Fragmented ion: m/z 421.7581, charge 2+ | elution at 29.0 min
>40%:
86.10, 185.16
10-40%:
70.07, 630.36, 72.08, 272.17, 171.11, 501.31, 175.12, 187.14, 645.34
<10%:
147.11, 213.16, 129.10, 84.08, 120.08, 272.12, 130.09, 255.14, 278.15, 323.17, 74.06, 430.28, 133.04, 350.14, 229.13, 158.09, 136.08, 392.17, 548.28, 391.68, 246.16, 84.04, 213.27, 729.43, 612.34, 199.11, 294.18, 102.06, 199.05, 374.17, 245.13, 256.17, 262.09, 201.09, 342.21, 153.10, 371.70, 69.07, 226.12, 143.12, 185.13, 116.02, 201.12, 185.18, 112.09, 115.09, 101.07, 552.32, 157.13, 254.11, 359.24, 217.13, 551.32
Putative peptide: IVEAALAR
Probability: 99%
Mods: none; Elemental formula: C37H67N11O11; Precursor mass error: -0.6 ppm; Bonds covered: 7 of 7; Measured neutral mass: 841.502 Da
Interpreted peaks:
m/z 175.12: y(1)
m/z 246.16: y(2)
m/z 359.24: y(3)
m/z 430.28: y(4)
m/z 501.31: y(5)
m/z 630.36: y(6)
m/z 729.43: y(7)
m/z 213.16: b(2)
m/z 158.09: y(1)-NH3
m/z 229.13: y(2)-NH3
m/z 342.21: y(3)-NH3
m/z 612.34: y(6)-H2O
m/z 185.16: a(2)
m/z 157.13: int(AL-CO)
m/z 185.13: int(AL)
m/z 201.09: int(EA)
m/z 254.11: int(EAA-H2O)
m/z 256.17: int(AAL)
m/z 272.12: int(EAA)
m/z 72.08: imm(V)
m/z 84.04: imm(E-H2O)
m/z 86.10: imm(L/I)
m/z 102.06: imm(E)
m/z 112.09: imm(R-NH3)

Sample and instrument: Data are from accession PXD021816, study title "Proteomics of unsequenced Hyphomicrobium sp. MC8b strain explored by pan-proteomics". Taxonomy: Hyphomicrobium sp. MC8b. Experimental condition: strain: MC8b; material: cells; medium: mineral minimal medium; time: exponential phase; genome: PRJEB40967. Digestion: trypsin. The spectra were recorded on Q Exactive HF.